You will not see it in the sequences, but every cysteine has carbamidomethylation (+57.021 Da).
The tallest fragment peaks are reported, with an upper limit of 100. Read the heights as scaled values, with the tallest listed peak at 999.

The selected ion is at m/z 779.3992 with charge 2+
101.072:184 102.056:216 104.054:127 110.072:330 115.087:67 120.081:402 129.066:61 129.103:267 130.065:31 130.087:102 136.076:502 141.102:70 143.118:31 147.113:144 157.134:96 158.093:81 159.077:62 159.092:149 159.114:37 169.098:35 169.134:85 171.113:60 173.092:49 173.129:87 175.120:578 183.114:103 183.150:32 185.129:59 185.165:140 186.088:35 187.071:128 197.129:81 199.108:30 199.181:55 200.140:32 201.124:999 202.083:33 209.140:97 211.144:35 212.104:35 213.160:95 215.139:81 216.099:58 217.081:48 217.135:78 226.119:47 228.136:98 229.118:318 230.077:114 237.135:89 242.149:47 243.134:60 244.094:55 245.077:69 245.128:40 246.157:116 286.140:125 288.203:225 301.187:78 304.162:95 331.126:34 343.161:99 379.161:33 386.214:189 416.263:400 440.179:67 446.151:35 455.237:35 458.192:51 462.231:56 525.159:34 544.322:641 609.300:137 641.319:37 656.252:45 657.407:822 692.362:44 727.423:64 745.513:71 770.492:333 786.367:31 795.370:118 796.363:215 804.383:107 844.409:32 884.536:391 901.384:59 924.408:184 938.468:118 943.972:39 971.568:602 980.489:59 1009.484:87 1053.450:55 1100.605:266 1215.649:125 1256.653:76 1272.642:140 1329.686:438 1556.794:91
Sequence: DLGGDESNLLQQLR 0.99
PTMs: none; Calculated monoisotopic mass: 1556.7794 Da; Intensity explained: 55%; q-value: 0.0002; Measured neutral mass: 1556.784 Da; Residues the ladder does not order: D1-L2
Assigned peaks: 101.072 (imm. Q), 102.056 (imm. E), 143.118 (int(LG-CO)), 158.093 (y1-NH3), 171.113 (int(LG)), 175.120 (y1), 200.140 (int(NL-CO)), 201.124 (a2), 202.083 (int(SN)), 217.081 (int(ES)), 228.136 (int(NL)), 229.118 (b2), 230.077 (int(GGD)), 242.149 (int(LQ)), 245.077 (int(DE)), 286.140 (b3), 288.203 (y2), 331.126 (int(ESN)), 343.161 (b4), 416.263 (y3), 440.179 (b5-H2O), 446.151 (int(DESN)), 458.192 (b5), 544.322 (y4), 656.252 (b7-H2O), 657.407 (y5), 770.492 (y6), 884.536 (y7), 901.384 (b9), 971.568 (y8), 1100.605 (y9), 1215.649 (y10), 1272.642 (y11), 1329.686 (y12)

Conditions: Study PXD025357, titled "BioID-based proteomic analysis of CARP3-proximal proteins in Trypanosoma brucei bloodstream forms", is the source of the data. Organism(s): Trypanosoma brucei. Sample conditions: material: cells; time: bloodstream form. The digesting enzyme was trypsin. The mass spectrometer was Q Exactive. The peak lists were processed by MaxQuant, which moves fragments of known charge to their 1+ m/z.